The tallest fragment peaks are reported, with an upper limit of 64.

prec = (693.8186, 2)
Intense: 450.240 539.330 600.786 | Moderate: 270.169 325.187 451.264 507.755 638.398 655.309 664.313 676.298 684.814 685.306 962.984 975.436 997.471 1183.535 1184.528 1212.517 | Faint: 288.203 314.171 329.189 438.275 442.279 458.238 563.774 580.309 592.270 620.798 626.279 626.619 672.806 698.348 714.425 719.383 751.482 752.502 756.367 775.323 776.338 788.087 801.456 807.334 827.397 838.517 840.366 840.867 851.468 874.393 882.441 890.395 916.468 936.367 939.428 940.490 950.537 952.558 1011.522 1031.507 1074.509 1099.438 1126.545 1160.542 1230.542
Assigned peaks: 288.203 is y2 +LR | 451.264 is y3 +Y | 580.309 is y4 +E | 450.240 is y6 2+ +YR | 507.755 is y7 2+ +D | 600.786 is y9 2+ +GE | 807.334 is b7 | 936.367 is b8 +E | 1099.438 is b9 +Y | 1212.517 is b10 +L | 719.383 is y5-NH3 | 882.441 is y6-NH3 | 997.471 is y7-NH3 | 1183.535 is y9-NH3 | 592.270 is y9-NH3 2+ | 1184.528 is a10 | 684.814 is precursor-H2O 2+ | 685.306 is precursor-NH3 2+
Interpretation: GEGEDYREYLR
How sure: firm
Runners-up: none close
Mods: none | Chemical formula: C59H87N17O22 | Monoisotopic mass: 1385.6212 Da | Precursor error: +1.1 ppm | Matched intensity: 49% | Cleavages seen: 7 of 10 | Source protein: Small ribosomal subunit protein bS1 (rpsA, Q1D5U8) | Species: Myxococcus xanthus | Precursor neutral mass: 1385.623 Da | Termini: one end was not made by the enzyme

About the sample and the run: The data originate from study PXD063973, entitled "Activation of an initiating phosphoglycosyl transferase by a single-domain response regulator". The sample was obtained from Myxococcus xanthus DK 1622. Recorded for this sample: strain: DK1622 background; material: cells. enzyme=trypsin. Instrument: Orbitrap Exploris 480; fragmentation: HCD.